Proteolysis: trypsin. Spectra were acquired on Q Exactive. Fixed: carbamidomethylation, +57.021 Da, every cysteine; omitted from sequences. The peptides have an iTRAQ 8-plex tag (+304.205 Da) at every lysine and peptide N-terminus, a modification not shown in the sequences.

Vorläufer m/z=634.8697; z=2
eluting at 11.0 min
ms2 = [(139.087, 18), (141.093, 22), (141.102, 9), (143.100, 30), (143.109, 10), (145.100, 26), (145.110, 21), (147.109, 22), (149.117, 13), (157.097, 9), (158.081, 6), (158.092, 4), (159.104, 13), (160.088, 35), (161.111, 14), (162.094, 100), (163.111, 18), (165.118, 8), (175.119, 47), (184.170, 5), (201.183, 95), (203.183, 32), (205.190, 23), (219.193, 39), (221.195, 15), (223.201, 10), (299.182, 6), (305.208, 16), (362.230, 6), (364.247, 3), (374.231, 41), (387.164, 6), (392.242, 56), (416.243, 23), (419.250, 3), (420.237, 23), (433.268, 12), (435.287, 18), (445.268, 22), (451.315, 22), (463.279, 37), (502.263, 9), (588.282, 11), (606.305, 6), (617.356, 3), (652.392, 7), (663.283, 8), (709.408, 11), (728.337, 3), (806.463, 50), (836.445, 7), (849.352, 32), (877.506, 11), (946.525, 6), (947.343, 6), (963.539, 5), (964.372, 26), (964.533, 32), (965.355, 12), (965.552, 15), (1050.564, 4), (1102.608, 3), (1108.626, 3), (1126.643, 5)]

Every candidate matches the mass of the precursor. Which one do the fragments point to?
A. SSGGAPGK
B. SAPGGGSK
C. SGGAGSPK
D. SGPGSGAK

SAPGGGSK, choice B. b and y ions matched to peaks: 3 for A, 8 for B, 3 for C and 3 for D.

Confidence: near certain, 99%
Peak annotations:
| m/z | ion |
|---|---|
| 305.21 | tag ion |
| 364.25 | a1 |
| 392.24 | b1 |
| 435.29 | a2 |
| 445.27 | b2-H2O |
| 451.32 | y1 |
| 463.28 | b2 |
| 617.36 | b4 |
| 652.39 | y4 |
| 709.41 | y5 |
| 806.46 | y6 |
| 877.51 | y7 |